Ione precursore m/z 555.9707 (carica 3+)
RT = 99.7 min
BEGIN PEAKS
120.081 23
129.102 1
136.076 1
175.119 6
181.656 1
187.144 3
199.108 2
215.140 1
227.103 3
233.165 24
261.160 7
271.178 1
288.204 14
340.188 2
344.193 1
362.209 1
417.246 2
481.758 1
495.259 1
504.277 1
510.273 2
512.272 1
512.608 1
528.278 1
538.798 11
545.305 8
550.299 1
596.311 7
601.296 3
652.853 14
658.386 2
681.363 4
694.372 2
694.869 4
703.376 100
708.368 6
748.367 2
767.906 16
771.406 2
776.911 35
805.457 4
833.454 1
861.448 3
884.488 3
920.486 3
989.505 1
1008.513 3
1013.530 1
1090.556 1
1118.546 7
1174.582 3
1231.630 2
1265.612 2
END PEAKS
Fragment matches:
175.119 → y1
288.204 → y2
417.246 → y3
545.305 → y4
658.386 → y5
805.457 → y6
920.486 → y7
538.798 → y8^2
596.311 → y9^2
652.853 → y10^2
703.376 → y11^2
776.911 → y12^2
261.160 → b2
362.209 → b3
861.448 → b7
1008.513 → b8
271.178 → y2-NH3
528.278 → y4-NH3
1174.582 → y9-NH3
694.372 → y11-H2O^2
694.869 → y11-NH3^2
767.906 → y12-H2O^2
233.165 → a2
550.299 → precursor-NH3^3
833.454 → precursor^2
187.144 → internal-TL-CO
215.140 → internal-TL
120.081 → immonium F
Best candidate: LFTLDRDFIQEIR (firm, 99%)
Modified residues: none
Monoisotopic mass: 1664.8886 Da
Bond coverage: 12 of 12
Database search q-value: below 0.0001
Protein match: Probable fatty acid synthase Fas (Fatty acid synthetase) (fas, P95029)
Organism: Mycobacterium tuberculosis
Order taken from the database: none

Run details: The sample is from Mycobacterium tuberculosis H37Rv. Proteolysis: trypsin. Recorded on Orbitrap Eclipse.